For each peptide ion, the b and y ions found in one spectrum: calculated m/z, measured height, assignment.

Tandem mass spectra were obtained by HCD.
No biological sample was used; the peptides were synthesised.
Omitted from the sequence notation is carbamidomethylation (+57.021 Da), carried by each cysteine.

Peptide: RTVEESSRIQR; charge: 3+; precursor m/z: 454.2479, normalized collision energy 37
175.1190 | 100.00 y1 / 258.1561 | 9.00 b2 / 303.1775 | 18.01 y2 / 357.2245 | 23.00 b3 / 373.7170 | 23.00 y6(2+) / 416.2616 | 22.00 y3 /
438.2383 | 17.00 y7(2+) / 473.2411 | 18.01 b8(2+) / 486.2671 | 42.99 b4 / 552.2938 | 13.00 y9(2+) / 593.8124 | 18.01 b10(2+) / 602.8177 | 42.99 y10(2+) /
615.3097 | 26.00 b5

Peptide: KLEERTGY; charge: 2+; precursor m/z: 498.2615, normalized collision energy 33
182.0812 | 9.00 y1 / 239.1026 | 2.00 y2 / 242.1863 | 4.00 b2 / 340.1503 | 2.00 y3 / 371.2289 | 2.00 b3 / 407.7245 | 2.00 b7(2+) /
496.2514 | 7.00 y4 / 625.2940 | 28.00 y5 / 754.3366 | 91.02 y6 / 814.4418 | 1.00 b7 / 867.4207 | 100.00 y7

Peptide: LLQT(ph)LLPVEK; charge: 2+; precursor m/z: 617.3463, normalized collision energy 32
147.1128 | 9.00 y1 / 227.1754 | 17.00 b2 / 276.1554 | 14.00 y2 / 355.2340 | 6.00 b3 / 375.2238 | 5.00 y3 / 472.2766 | 100.00 y4 /
504.2623 | 5.00 y8(2+) / 536.2480 | 3.00 b4 / 560.8043 | 4.00 y9(2+) / 585.3607 | 35.01 y5 / 649.3320 | 3.00 b5 / 698.4447 | 15.00 y6 /
879.4587 | 5.00 y7 / 1007.5173 | 3.00 y8 / 1120.6013 | 2.00 y9

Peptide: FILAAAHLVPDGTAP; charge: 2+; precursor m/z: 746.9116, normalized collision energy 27
116.0706 | 50.98 y1 / 187.1077 | 23.00 y2 / 261.1598 | 13.00 b2 / 374.2438 | 2.00 b3 / 557.2566 | 28.00 y6 / 653.8613 | 3.00 b13(2+) /
724.4141 | 10.00 b7 / 837.4981 | 20.00 b8 / 936.5665 | 100.00 b9 / 1148.6462 | 4.00 b11 / 1205.6677 | 3.00 b12 / 1306.7155 | 8.00 b13 /
1377.7526 | 18.99 b14

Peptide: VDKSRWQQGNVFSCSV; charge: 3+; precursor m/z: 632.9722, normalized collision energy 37
118.0863 | 46.00 y1 / 205.1183 | 64.99 y2 / 215.1026 | 10.00 b2 / 343.1976 | 2.00 b3 / 365.1489 | 12.00 y3 / 430.2296 | 4.00 b4 /
450.7379 | 2.00 b7(2+) / 514.7672 | 8.00 b8(2+) / 543.2780 | 13.00 b9(2+) / 600.2994 | 100.00 b10(2+) / 649.8336 | 56.01 b11(2+) / 723.3679 | 5.00 b12(2+) /
766.8839 | 3.00 b13(2+) / 772.4100 | 5.00 b6 / 900.4686 | 11.00 b7 / 1028.5272 | 6.00 b8 / 1085.5487 | 5.00 b9 / 1199.5916 | 16.00 b10 /
1298.6600 | 5.00 b11

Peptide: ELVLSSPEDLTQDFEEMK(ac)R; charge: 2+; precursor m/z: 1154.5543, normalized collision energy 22
175.1190 | 18.99 y1 / 243.1339 | 8.00 b2 / 342.2024 | 46.00 b3 / 345.2245 | 18.01 y2 / 455.2864 | 26.00 b4 / 476.2650 | 18.99 y3 /
542.3184 | 24.00 b5 / 605.3076 | 23.00 y4 / 629.3505 | 26.00 b6 / 734.3502 | 6.00 y5 / 840.3827 | 54.00 y13(2+) / 855.4458 | 5.00 b8 /
881.4186 | 17.00 y6 / 883.8987 | 29.00 y14(2+) / 927.4147 | 38.99 y15(2+) / 970.4728 | 6.00 b9 / 983.9568 | 97.02 y16(2+) / 996.4455 | 27.00 y7 /
1033.4910 | 34.01 y17(2+) / 1083.5569 | 14.00 b10 / 1124.5040 | 29.00 y8 / 1225.5518 | 47.00 y9 / 1338.6359 | 11.00 y10 / 1453.6627 | 13.00 y11 /
1679.7582 | 100.00 y13 / 1766.7902 | 31.01 y14 / 1853.8221 | 27.00 y15

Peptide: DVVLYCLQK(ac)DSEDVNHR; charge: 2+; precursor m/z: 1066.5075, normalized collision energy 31
175.1190 | 18.01 y1 / 215.1026 | 43.99 b2 / 312.1779 | 8.00 y2 / 314.1711 | 100.00 b3 / 426.2208 | 20.00 y3 / 427.2551 | 33.01 b4 /
525.2892 | 27.00 y4 / 640.3162 | 9.00 y5 / 853.3835 | 8.00 y13(2+) / 856.3907 | 28.00 y7 / 909.9256 | 9.00 y14(2+) / 971.4177 | 41.99 y8 /
1141.5232 | 41.99 y9 / 1269.5818 | 38.99 y10 / 1382.6659 | 29.00 y11 / 1542.6965 | 40.99 y12 / 1705.7599 | 24.00 y13

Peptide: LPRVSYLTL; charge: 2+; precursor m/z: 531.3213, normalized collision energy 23
132.1019 | 20.00 y1 / 233.1496 | 70.02 y2 / 346.2336 | 3.00 y3 / 358.7081 | 2.00 b6(2+) / 367.2452 | 1.00 b3 / 415.2502 | 6.00 b7(2+) /
465.7740 | 37.01 b8(2+) / 474.7793 | 2.00 y8(2+) / 509.2970 | 1.00 y4 / 553.3456 | 2.00 b5 / 716.4090 | 22.00 b6 / 829.4930 | 100.00 b7 /
930.5407 | 37.99 b8 / 948.5513 | 4.00 y8

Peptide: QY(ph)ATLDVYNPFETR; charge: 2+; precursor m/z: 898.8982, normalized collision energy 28
175.1190 | 8.00 y1 / 276.1666 | 23.00 y2 / 372.0955 | 38.99 b2 / 405.2092 | 5.00 y3 / 443.1326 | 24.00 b3 / 544.1803 | 16.00 b4 /
649.3304 | 96.00 y5 / 657.2643 | 4.00 b5 / 763.3734 | 60.01 y6 / 772.2913 | 5.00 b6 / 926.4366 | 79.98 y7 / 1025.5051 | 54.98 y8 /
1140.5320 | 100.00 y9 / 1253.6161 | 32.01 y10 / 1354.6637 | 36.01 y11 / 1425.7009 | 26.00 y12

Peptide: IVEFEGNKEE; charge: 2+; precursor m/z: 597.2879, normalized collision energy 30
148.0604 | 26.00 y1 / 213.1598 | 100.00 b2 / 342.2024 | 33.01 b3 / 405.1980 | 18.01 y3 / 426.6903 | 4.00 y7(2+) / 489.2708 | 4.00 b4 /
491.2116 | 2.00 y8(2+) / 519.2409 | 8.00 y4 / 523.7613 | 2.00 b9(2+) / 540.7458 | 1.00 y9(2+) / 576.2624 | 50.98 y5 / 618.3134 | 2.00 b5 /
705.3050 | 40.99 y6 / 789.3777 | 2.00 b7 / 852.3734 | 52.98 y7 / 917.4727 | 2.00 b8 / 981.4160 | 97.02 y8 / 1046.5153 | 6.00 b9 /
1080.4844 | 21.00 y9

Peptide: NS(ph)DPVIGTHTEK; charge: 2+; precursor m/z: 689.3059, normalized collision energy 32
147.1128 | 7.00 y1 / 276.1554 | 3.00 y2 / 282.0486 | 5.00 b2 / 377.2031 | 10.00 y3 / 397.0755 | 5.00 b3 / 491.2718 | 33.01 y9(2+) /
514.2620 | 12.00 y4 / 548.7853 | 2.00 y10(2+) / 593.1967 | 2.00 b5 / 615.3097 | 9.00 y5 / 672.3311 | 81.01 y6 / 785.4152 | 64.01 y7 /
884.4836 | 21.00 y8 / 981.5364 | 100.00 y9 / 1096.5634 | 6.00 y10

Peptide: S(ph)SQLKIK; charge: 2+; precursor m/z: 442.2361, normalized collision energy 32
147.1128 | 100.00 y1 / 260.1969 | 68.02 y2 / 315.2209 | 6.00 y5(2+) / 383.0963 | 12.00 b3 / 388.2918 | 39.99 y3 / 501.3759 | 85.99 y4 /
624.2753 | 4.00 b5 / 629.4344 | 18.01 y5 / 716.4665 | 13.00 y6

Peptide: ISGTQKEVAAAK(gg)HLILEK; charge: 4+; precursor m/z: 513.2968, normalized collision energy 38
147.1128 | 100.00 y1 / 201.1234 | 46.00 b2 / 258.1448 | 72.02 b3 / 276.1554 | 49.00 y2 / 376.7369 | 24.00 y6(2+) / 389.2395 | 68.02 y3 /
487.2511 | 8.00 b5 / 497.8058 | 18.99 y7(2+) / 502.3235 | 30.00 y4 / 533.3244 | 23.00 y8(2+) / 568.8430 | 23.00 y9(2+) / 598.3475 | 11.00 y15(3+) /
604.3615 | 37.99 y10(2+) / 615.4076 | 35.01 y5 / 617.3547 | 12.00 y16(3+) / 635.3582 | 12.00 b17(3+) / 646.3654 | 39.99 y17(3+) / 653.8957 | 24.00 y11(2+) /
718.3862 | 32.01 b13(2+) / 744.3887 | 11.00 b7 / 752.4665 | 60.99 y6 / 774.9283 | 12.00 b14(2+) / 782.4645 | 25.00 y13(2+) / 994.6044 | 20.00 y7 /
1065.6415 | 18.01 y8 / 1136.6786 | 13.00 y9 / 1207.7157 | 11.00 y10

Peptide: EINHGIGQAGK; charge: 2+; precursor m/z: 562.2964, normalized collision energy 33
147.1128 | 28.00 y1 / 204.1343 | 54.00 y2 / 243.1339 | 12.00 b2 / 275.1714 | 42.99 y3 / 357.1768 | 4.00 b3 / 384.2116 | 37.99 y8(2+) /
403.2299 | 4.00 y4 / 425.2143 | 4.00 b8(2+) / 441.2330 | 41.99 y9(2+) / 460.2514 | 46.00 y5 / 494.2358 | 13.00 b4 / 497.7751 | 10.00 y10(2+) /
551.2573 | 21.00 b5 / 573.3355 | 16.00 y6 / 630.3569 | 100.00 y7 / 664.3413 | 14.00 b6 / 721.3628 | 13.00 b7 / 767.4158 | 45.00 y8 /
849.4213 | 21.00 b8 / 881.4588 | 30.00 y9 / 920.4584 | 9.00 b9 / 977.4799 | 11.00 b10